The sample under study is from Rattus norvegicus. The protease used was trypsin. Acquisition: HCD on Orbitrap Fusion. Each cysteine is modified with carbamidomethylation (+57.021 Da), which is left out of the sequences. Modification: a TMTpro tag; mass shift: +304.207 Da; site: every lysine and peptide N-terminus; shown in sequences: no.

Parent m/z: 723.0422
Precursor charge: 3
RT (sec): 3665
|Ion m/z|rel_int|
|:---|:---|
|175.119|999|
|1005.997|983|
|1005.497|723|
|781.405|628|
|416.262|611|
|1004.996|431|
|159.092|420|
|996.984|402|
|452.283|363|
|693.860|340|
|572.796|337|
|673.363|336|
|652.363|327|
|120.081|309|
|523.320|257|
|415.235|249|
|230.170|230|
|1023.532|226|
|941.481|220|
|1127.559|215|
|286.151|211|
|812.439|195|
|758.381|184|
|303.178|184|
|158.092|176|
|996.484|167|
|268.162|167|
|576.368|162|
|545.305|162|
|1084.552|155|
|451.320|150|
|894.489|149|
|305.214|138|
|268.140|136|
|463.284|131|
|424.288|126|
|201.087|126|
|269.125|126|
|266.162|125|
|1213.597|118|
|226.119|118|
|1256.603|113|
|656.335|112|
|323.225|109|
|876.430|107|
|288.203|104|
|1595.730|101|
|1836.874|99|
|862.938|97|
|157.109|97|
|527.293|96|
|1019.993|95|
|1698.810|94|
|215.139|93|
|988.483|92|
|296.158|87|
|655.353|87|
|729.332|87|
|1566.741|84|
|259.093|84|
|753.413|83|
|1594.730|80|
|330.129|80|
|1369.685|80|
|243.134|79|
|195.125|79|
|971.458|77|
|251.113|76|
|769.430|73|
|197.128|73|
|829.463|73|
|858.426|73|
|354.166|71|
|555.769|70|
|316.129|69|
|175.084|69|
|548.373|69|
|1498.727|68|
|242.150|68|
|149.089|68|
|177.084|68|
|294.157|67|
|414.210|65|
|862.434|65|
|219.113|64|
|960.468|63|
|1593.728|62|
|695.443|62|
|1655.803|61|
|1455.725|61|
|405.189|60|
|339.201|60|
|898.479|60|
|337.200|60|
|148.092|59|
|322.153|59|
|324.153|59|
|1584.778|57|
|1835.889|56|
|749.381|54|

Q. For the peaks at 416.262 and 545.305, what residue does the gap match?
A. A residue mass of 129.043, that of glutamate (E), matches the observed gap of 129.043.

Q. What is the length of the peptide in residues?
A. Residue count: 14.

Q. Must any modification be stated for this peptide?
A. Modifications to report: none.

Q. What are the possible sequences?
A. FAEELEWERQEIQR
Match confidence: firm

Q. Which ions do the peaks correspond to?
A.
mz,ion
175.119,y1
303.178,y2
416.262,y3
545.305,y4
673.363,y5
829.463,y6
415.235,y6 2+
572.796,y8 2+
693.860,y10 2+
758.381,y11 2+
858.426,y13 2+
452.283,b1
523.320,b2
652.363,b3
781.405,b4
894.489,b5
1023.532,b6
876.430,b11 2+
157.109,y1-H2O
158.092,y1-NH3
286.151,y2-NH3
527.293,y4-H2O
655.353,y5-H2O
656.335,y5-NH3
812.439,y6-NH3
941.481,y7-NH3
1127.559,y8-NH3
1256.603,y9-NH3
1369.685,y10-NH3
1498.727,y11-NH3
749.381,y11-H2O 2+
1698.810,y13-NH3
988.483,b13-NH3 2+
424.288,a1
753.413,a4
201.087,int(AE)
215.139,int(EL-CO)
242.150,int(IQ)
243.134,int(EL)
259.093,int(EE)
316.129,int(EW)
330.129,int(AEE)
414.210,int(ERQ)
120.081,imm. F
159.092,imm. W
305.214,whole tag